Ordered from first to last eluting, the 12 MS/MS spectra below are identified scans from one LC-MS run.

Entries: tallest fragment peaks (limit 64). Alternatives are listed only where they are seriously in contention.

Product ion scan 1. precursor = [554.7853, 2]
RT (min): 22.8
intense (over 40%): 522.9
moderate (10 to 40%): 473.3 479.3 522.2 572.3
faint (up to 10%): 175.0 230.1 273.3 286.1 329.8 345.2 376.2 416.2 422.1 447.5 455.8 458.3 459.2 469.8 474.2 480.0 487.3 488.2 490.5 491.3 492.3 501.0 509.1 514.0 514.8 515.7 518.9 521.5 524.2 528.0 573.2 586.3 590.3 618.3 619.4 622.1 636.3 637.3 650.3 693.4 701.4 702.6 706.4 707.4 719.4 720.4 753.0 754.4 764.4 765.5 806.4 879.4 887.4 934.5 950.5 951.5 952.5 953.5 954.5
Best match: (+229.16)-DAAMTSQR (prob. 0.99)
PTMs: a TMT 6/10/11-plex tag on the N-terminus
Chemical formula: C41[13C]4H78N13[15N]O16S
Mass error: +1.4 ppm
Measured neutral mass: 1107.556 Da
Marked peaks:
y1	175.0
b1	345.2
y4-H2O	473.3
b3	487.3
b3 isotope	488.2
b4	618.3
b4 isotope	619.4
b5	719.4
b5 isotope	720.4
y7	764.4
y7 isotope	765.5
b7	934.5

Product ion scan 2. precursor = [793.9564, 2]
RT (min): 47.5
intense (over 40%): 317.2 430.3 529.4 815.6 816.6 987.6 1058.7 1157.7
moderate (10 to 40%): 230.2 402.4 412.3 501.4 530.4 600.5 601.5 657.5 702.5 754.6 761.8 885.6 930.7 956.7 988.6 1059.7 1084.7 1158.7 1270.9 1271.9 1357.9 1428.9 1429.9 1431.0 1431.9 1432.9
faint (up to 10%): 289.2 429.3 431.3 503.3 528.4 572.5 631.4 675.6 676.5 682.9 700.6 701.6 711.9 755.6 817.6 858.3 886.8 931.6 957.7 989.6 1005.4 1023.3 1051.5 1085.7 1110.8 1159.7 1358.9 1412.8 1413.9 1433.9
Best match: (+229.16)-SIVAGDIAQSQIR (prob. 0.99)
PTMs: a TMT 6/10/11-plex tag on the N-terminus
Chemical formula: C65[13C]4H120N19[15N]O22
Mass error: -0.5 ppm
Measured neutral mass: 1585.898 Da
Marked peaks:
a1	289.2
b1	317.2
a2	402.4
b2-H2O	412.3
b2	430.3
b2 isotope	431.3
a3	501.4
y4	503.3
b3	529.4
b3 isotope	530.4
a4	572.5
b4	600.5
b4 isotope	601.5
y5	631.4
b5	657.5
y6	702.5
b6-H2O	754.6
b6-H2O isotope	755.6
y7	815.6
y7 isotope	816.6
b7	885.6
b7 isotope	886.8
y8	930.7
y8 isotope	931.6
b8	956.7
b8 isotope	957.7
y9	987.6
y9 isotope	988.6
y10	1058.7
y10 isotope	1059.7
b9	1084.7
b9 isotope	1085.7
y11	1157.7
y11 isotope	1158.7
y12	1270.9
y12 isotope	1271.9
b12	1412.8
b12 isotope	1413.9

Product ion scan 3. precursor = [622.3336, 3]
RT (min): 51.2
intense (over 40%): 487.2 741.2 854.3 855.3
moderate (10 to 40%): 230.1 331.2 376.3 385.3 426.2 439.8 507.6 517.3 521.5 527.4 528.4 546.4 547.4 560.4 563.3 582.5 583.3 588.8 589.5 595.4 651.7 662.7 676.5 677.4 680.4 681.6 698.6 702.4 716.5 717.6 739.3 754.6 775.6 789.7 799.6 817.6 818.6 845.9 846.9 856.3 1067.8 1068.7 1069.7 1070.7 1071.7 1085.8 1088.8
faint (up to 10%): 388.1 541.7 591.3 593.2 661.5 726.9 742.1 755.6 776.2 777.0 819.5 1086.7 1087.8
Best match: (+229.16)-K(+229.16)MC(+57.02)YYFEPIR (prob. 0.90)
PTMs: a TMT 6/10/11-plex tag on the N-terminus, a TMT 6/10/11-plex tag on K1 and carbamidomethylation on C3
Chemical formula: C81[13C]8H135N17[15N]2O20S2
Mass error: +0.5 ppm
Measured neutral mass: 1863.979 Da
Marked peaks:
y5^2	331.2
y3	385.3
b3^2	439.8
b4^2	521.5
y5	661.5
b6^2	676.5
b7^2	741.2
b8^2	789.7
b9^2	845.9

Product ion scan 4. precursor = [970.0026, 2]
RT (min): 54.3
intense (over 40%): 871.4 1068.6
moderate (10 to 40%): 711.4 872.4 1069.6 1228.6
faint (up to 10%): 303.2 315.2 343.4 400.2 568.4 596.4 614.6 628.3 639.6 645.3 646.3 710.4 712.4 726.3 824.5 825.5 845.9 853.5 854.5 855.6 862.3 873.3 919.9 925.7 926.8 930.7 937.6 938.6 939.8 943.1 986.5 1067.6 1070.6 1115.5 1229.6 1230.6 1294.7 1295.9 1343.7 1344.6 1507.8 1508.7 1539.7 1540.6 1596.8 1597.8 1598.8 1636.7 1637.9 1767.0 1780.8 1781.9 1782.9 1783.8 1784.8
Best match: (+229.16)-IGPVDLEDPENVEQR (prob. 0.99)
PTMs: a TMT 6/10/11-plex tag on the N-terminus
Chemical formula: C80[13C]4H136N21[15N]O30
Mass error: +0.5 ppm
Measured neutral mass: 1937.991 Da
Marked peaks:
y2	303.2
a1	315.2
b1	343.4
b2	400.2
a4	568.4
b4	596.4
y5	645.3
y5 isotope	646.3
b5	711.4
b5 isotope	712.4
b6	824.5
b6 isotope	825.5
y7-H2O	853.5
y7-NH3	854.5
y7	871.4
y7 isotope	872.4
a7	925.7
y8	986.5
b8	1068.6
b8 isotope	1069.6
y10	1228.6
y10 isotope	1229.6
b10	1294.7
b12	1507.8
b12 isotope	1508.7
y14	1596.8
y14 isotope	1597.8

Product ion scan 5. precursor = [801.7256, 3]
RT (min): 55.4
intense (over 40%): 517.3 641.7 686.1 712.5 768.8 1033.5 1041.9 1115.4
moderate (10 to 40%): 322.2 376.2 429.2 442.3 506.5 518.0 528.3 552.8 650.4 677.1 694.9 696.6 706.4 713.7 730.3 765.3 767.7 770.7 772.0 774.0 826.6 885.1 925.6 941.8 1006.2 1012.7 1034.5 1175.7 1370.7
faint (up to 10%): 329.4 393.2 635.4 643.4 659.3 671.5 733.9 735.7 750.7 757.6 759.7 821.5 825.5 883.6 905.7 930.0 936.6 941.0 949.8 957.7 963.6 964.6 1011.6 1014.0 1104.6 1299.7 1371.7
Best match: (+229.16)-VAQLANGEGDDAPDDAELAFR (prob. 0.99)
PTMs: a TMT 6/10/11-plex tag on the N-terminus
Chemical formula: C99[13C]4H160N27[15N]O38
Mass error: -0.1 ppm
Measured neutral mass: 2402.155 Da
Marked peaks:
y2	322.2
b1	329.4
y3-NH3	376.2
y3	393.2
y9^2	517.3
b3	528.3
y10^2	552.8
y5	635.4
b11-H2O^2 or b4	641.7
b11^2	650.4
b12-H2O^2	677.1
b12^2	686.1
y13^2	696.6
y6	706.4
b5	712.5
b5 isotope	713.7
y7	821.5
b6	826.6
b7	883.6
b16^2	885.1
y8	936.6
b18^2	1006.2
b8	1012.7
y9	1033.5
y9 isotope	1034.5
b19^2	1041.9
y10	1104.6
b20^2	1115.4
b11	1299.7
b12	1370.7
b12 isotope	1371.7

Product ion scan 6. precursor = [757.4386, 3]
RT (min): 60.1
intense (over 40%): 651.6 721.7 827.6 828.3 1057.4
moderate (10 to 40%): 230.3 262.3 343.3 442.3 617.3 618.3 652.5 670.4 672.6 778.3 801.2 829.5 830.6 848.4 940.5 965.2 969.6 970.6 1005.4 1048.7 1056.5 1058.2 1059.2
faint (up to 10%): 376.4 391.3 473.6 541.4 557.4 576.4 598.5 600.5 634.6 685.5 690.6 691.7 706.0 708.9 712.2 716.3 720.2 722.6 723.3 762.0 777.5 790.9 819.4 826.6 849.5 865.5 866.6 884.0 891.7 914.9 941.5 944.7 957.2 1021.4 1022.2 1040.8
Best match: (+229.16)-LVVEALDK(+229.16)DIVPEESR (prob. 0.99)
PTMs: a TMT 6/10/11-plex tag on the N-terminus and a TMT 6/10/11-plex tag on K8
Chemical formula: C95[13C]8H174N22[15N]2O32
Mass error: +0.2 ppm
Measured neutral mass: 2269.294 Da
Marked peaks:
y2	262.3
b1	343.3
y3	391.3
b2	442.3
b3	541.4
y5	617.3
y5 isotope	618.3
y9^2	651.6
b4	670.4
y10^2	708.9
y6	716.3
b9^2	721.7
b10^2	778.3
y12^2	801.2
a6	826.6
b11^2	827.6
y7	829.5
y7 isotope	830.6
y13^2	865.5
y14^2	914.9
b13^2	940.5
b7	969.6
b7 isotope	970.6
b14^2	1005.4
b15^2	1048.7

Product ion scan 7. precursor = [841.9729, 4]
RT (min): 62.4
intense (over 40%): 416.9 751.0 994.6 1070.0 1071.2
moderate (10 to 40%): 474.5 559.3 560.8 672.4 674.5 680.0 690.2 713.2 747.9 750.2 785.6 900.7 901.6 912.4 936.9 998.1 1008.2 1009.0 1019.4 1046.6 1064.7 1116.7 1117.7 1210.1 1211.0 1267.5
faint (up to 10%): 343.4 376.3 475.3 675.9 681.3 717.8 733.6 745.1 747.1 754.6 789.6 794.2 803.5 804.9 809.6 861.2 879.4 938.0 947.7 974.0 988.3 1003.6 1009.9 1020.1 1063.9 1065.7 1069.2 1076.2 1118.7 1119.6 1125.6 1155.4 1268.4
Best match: (+229.16)-LSELLDTDVIK(+229.16)ADDC(+57.02)VGDDVK(+229.16)K(+229.16) (prob. 0.99)
PTMs: a TMT 6/10/11-plex tag on the N-terminus, a TMT 6/10/11-plex tag on K11, carbamidomethylation on C15, a TMT 6/10/11-plex tag on K21 and a TMT 6/10/11-plex tag on K22
Chemical formula: C135[13C]16H254N30[15N]4O48S
Mass error: +0.2 ppm
Measured neutral mass: 3363.862 Da
Marked peaks:
b1	343.4
y1	376.3
y3^2	416.9
y4^2	474.5
b3	559.3
y11^3 or y6^2	560.8
b4	672.4
y12^3	680.0
y8^2	690.2
y2	733.6
b5	785.6
y10^2	804.9
b12^2	879.4
b6	900.7
b6 isotope	901.6
b13^2	936.9
y4	947.7
y12^2	1019.4
b8	1116.7
b8 isotope	1117.7
b18^2	1210.1
b19^2	1267.5

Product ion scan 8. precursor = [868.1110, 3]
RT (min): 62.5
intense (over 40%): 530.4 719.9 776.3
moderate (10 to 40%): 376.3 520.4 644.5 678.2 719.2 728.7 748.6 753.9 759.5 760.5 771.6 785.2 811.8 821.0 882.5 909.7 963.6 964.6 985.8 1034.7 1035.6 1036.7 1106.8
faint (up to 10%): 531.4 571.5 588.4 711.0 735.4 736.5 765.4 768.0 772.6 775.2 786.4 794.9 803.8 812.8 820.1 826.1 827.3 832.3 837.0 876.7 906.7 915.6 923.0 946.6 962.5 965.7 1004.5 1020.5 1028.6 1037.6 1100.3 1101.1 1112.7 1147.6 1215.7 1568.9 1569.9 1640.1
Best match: (+229.16)-SAAEFFTENQTIAGFDNPGK(+229.16) (prob. 0.99)
PTMs: a TMT 6/10/11-plex tag on the N-terminus and a TMT 6/10/11-plex tag on K20
Chemical formula: C111[13C]8H178N26[15N]2O37
Mass error: -0.2 ppm
Measured neutral mass: 2601.311 Da
Marked peaks:
y1	376.3
y3	530.4
y3 isotope	531.4
b4	588.4
y4	644.5
b10^2	678.2
b11^2	728.7
b5	735.4
y5	759.5
y5 isotope	760.5
b12-H2O^2	776.3
b12^2	785.2
b13-H2O^2	811.8
b6	882.5
y6	906.7
y7-NH3	946.6
y7	963.6
y7 isotope	964.6
y8	1034.7
y8 isotope	1035.6
b8	1112.7
y9	1147.6
b12	1568.9
b12 isotope	1569.9

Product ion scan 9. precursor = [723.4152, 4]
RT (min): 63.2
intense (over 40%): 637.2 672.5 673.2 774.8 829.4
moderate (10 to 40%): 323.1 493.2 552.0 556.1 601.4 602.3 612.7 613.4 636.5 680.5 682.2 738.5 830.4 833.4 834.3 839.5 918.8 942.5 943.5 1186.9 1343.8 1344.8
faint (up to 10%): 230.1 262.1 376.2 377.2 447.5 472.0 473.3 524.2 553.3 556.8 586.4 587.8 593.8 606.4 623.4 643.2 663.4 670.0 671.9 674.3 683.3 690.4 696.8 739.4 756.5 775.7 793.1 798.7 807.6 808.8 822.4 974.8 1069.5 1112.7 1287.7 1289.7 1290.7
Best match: (+229.16)-K(+229.16)PAAFEVAAPPGALGLIFESHGPR (prob. 0.99)
PTMs: a TMT 6/10/11-plex tag on the N-terminus and a TMT 6/10/11-plex tag on K1
Chemical formula: C129[13C]8H214N32[15N]2O34
Mass error: +1.6 ppm
Measured neutral mass: 2889.632 Da
Marked peaks:
y8^2	472.0
b6^2	552.0
y5	553.3
b7^2	601.4
y11^2	613.4
b8^2	637.2
b9^2	672.5
y6	682.2
y6 isotope	683.3
b3-NH3	738.5
b3-NH3 isotope	739.4
y15^2	774.8
y7	829.4
y7 isotope	830.4
b13^2	833.4
b15^2	918.8
y8	942.5
y8 isotope	943.5
y10	1112.7
b9	1343.8
b9 isotope	1344.8

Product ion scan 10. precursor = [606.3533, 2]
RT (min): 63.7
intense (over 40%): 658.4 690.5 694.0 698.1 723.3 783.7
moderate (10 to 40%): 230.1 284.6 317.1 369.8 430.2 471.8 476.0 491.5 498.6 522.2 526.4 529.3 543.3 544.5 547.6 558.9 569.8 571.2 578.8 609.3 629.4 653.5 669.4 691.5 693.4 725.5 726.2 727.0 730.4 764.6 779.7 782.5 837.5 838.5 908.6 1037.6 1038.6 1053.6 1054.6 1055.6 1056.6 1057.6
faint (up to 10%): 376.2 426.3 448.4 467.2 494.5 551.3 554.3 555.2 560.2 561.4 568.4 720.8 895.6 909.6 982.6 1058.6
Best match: (+229.16)-SLLFFAER (prob. 0.90)
PTMs: a TMT 6/10/11-plex tag on the N-terminus
Chemical formula: C55[13C]4H91N12[15N]O14
Mass error: +0.6 ppm
Measured neutral mass: 1210.692 Da
Marked peaks:
b1	317.1
b2	430.2
y7^2	448.4
y4	522.2
b3	543.3
b3 isotope	544.5
y5	669.4
b4	690.5
b4 isotope	691.5
y6	782.5
b5	837.5
b5 isotope	838.5
y7	895.6
b6	908.6
b6 isotope	909.6
b7	1037.6
b7 isotope	1038.6

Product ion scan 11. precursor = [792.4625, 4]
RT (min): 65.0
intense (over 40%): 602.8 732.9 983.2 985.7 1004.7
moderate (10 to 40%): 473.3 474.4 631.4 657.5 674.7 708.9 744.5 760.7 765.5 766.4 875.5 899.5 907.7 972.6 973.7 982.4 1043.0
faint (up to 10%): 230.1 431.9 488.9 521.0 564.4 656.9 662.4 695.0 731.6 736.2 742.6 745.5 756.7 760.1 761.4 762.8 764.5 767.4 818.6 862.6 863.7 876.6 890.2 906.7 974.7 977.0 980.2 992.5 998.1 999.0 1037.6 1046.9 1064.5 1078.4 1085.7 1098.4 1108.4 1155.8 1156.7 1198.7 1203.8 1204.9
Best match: (+229.16)-ESGQLIDLLPWNRPDYPLK(+229.16)PK(+229.16) (prob. 0.99)
PTMs: a TMT 6/10/11-plex tag on the N-terminus, a TMT 6/10/11-plex tag on K19 and a TMT 6/10/11-plex tag on K21
Chemical formula: C139[13C]12H239N32[15N]3O38
Mass error: +1.6 ppm
Measured neutral mass: 3165.821 Da
Marked peaks:
y2	473.3
y5^2	521.0
y6^2	602.8
b4	631.4
y12^3	657.5
y14^3 or b11-H2O^2	732.9
b5	744.5
b5 isotope	745.5
b7	972.6
b7 isotope	973.7
b15^2	982.4
b8	1085.7
y14^2	1098.4
y15^2	1155.8
b9	1198.7
y6	1203.8

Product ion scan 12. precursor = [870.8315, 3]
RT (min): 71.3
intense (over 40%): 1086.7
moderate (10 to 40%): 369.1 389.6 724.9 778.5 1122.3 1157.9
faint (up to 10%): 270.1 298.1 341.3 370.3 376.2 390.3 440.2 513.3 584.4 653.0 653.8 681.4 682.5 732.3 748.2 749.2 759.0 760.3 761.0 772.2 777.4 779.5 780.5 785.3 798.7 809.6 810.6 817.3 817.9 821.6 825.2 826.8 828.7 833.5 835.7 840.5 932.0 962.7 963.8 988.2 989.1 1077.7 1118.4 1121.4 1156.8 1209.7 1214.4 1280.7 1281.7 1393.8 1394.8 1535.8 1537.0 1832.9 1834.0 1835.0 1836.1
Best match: (+42.01)-AAIAAPVLIDLTDRADALPPAHK(+229.16) (prob. 0.99)
PTMs: acetylation on the N-terminus and a TMT 6/10/11-plex tag on K23
Chemical formula: C115[13C]4H197N30[15N]O34
Mass error: -0.7 ppm
Measured neutral mass: 2609.473 Da
Marked peaks:
b3	298.1
b4	369.1
b4 isotope	370.3
y1	376.2
y5^2	389.6
b5	440.2
y2	513.3
y4	681.4
y4 isotope	682.5
y18^3	724.9
y19^3	748.2
y12^2	761.0
y5	778.5
y5 isotope	779.5
y21^3	809.6
y13^2	817.9
y15^2	932.0
y16^2	988.2
y19^2	1121.4
b18	1832.9
b18 isotope	1834.0

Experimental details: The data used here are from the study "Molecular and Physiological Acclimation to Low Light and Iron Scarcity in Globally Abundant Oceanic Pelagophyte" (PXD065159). Sample species: Pelagomonas calceolata. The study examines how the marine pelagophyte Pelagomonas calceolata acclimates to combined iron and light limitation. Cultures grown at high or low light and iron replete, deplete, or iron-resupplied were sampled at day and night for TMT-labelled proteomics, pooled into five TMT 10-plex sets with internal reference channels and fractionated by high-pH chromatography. Peptides were generated by digestion with trypsin. The instrument was LTQ Orbitrap Velos, and the fragmentation method was CID. Fragment masses are of low resolution, good to about 0.5 m/z.